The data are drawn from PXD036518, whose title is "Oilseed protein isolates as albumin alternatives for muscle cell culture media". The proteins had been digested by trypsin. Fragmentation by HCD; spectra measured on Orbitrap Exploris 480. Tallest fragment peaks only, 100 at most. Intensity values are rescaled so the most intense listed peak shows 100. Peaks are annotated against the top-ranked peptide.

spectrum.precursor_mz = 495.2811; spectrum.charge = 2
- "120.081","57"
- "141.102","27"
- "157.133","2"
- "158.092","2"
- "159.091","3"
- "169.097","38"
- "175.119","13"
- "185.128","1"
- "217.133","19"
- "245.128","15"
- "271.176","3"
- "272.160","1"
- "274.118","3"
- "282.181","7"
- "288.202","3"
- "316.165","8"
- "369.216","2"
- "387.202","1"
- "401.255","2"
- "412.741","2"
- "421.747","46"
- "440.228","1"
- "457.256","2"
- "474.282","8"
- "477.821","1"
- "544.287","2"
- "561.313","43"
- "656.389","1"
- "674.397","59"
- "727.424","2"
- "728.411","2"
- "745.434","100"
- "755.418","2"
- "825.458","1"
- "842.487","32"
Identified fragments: 120.081 F immonium, 141.102 internal PA-CO, 157.133 internal AL-CO, 158.092 y1-NH3, 159.091 W immonium, 169.097 internal PA, 175.119 y1, 185.128 internal AL, 217.133 a2, 245.128 b2, 271.176 y2-NH3, 272.160 internal ALS, 274.118 internal SW, 282.181 internal PAL, 288.202 y2, 316.165 b3, 369.216 internal PALS, 387.202 internal LSW, 412.741 y7-H2O^2, 421.747 y7^2, 457.256 y3-NH3, 474.282 y3, 544.287 y4-NH3, 561.313 y4, 656.389 y5-H2O, 674.397 y5, 727.424 y6-H2O, 728.411 y6-NH3, 745.434 y6, 825.458 y7-NH3, 842.487 y7
Candidate: FPALSWLR
Match probability: 99%
Modifications: none
Chemical formula: C49H72N12O10
Explained intensity: 99%
Cleavages seen: 7 of 7
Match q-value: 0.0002
Source protein: Glycinin G1 (GY1, P04776)
Observed mass: 988.548 Da
Peptide ends: one end was not made by the enzyme
Order not shown by the fragments: none